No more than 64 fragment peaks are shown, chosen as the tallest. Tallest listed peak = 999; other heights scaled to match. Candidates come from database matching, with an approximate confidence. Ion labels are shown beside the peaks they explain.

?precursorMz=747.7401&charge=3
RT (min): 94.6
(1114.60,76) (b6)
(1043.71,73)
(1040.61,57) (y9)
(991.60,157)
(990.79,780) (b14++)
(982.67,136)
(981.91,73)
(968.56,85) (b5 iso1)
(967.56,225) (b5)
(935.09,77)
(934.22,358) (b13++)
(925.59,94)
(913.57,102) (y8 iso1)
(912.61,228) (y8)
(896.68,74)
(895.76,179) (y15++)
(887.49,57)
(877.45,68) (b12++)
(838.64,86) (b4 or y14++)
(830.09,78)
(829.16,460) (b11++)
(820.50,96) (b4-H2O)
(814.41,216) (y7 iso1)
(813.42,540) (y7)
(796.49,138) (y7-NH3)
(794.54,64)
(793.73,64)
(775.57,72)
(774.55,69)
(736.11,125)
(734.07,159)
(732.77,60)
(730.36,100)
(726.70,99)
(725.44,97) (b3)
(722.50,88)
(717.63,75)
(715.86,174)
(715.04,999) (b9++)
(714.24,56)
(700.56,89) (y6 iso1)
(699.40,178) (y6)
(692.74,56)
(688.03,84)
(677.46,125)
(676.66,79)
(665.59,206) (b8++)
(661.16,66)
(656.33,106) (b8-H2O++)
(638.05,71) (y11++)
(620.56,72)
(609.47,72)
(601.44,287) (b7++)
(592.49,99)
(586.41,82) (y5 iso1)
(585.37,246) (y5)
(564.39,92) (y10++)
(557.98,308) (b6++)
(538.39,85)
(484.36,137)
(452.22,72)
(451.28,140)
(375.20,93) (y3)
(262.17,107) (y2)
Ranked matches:
* [TMTpro]-FLC[Carbamidomethyl]LEFSQVNNPLISR, probability 0.99
Calculated monoisotopic mass: 2240.1948 Da
Intensity explained: 68%
Backbone bonds with an ion: 12 of 15
Source protein: 2-methoxy-6-polyprenyl-1,4-benzoquinol methylase, mitochondrial (COQ5, Q5HYK3)
Position in protein: 242-257

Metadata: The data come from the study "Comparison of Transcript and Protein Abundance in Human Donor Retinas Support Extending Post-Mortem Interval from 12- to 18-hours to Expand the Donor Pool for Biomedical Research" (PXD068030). The sample was sourced from Homo sapiens. Peptides were generated by digestion with trypsin. Mass spectrometer Orbitrap Eclipse, fragmentation CID. MS2 resolution: low (0.5 m/z tolerance).